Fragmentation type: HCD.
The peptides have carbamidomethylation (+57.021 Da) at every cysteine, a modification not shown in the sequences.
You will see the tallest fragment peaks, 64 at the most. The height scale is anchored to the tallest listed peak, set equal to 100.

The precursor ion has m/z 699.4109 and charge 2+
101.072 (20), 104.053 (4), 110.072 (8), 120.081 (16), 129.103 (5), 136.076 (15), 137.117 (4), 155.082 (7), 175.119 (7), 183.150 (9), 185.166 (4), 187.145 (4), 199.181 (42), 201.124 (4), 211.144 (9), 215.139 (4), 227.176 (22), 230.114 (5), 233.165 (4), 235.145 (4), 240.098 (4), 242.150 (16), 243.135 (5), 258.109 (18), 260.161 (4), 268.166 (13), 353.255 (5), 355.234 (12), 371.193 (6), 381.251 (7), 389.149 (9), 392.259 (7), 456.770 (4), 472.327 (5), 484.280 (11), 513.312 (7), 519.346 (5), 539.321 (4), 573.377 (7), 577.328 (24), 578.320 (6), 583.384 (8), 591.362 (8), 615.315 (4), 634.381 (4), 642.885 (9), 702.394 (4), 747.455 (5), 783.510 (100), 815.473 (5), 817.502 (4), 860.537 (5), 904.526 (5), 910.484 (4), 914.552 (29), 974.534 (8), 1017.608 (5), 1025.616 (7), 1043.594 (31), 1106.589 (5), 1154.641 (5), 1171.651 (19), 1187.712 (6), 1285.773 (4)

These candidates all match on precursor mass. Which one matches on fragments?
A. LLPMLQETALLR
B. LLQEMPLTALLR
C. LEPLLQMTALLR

B: LLQEMPLTALLR.

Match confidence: 0.90
Fragment assignments: 783.510 is y7+, 199.181 is a2+, 1043.594 is y9+, 914.552 is y8+, 577.328 is y10-H2O++, 227.176 is b2+, 101.072 is immonium Q, 1171.651 is y10+, 258.109 is int QE, 242.150 is int LQ, 355.234 is b3+, 484.280 is b4+, 183.150 is int PL-CO, 211.144 is int PL, 389.149 is int QEM, 573.377 is y5+, 175.119 is y1+, 392.259 is y7++, 371.193 is int LQE, 472.327 is y4+, 230.114 is int QE-CO, 240.098 is int QE-H2O, 104.053 is immonium M, 215.139 is int LT, 187.145 is int LT-CO, 615.315 is b5+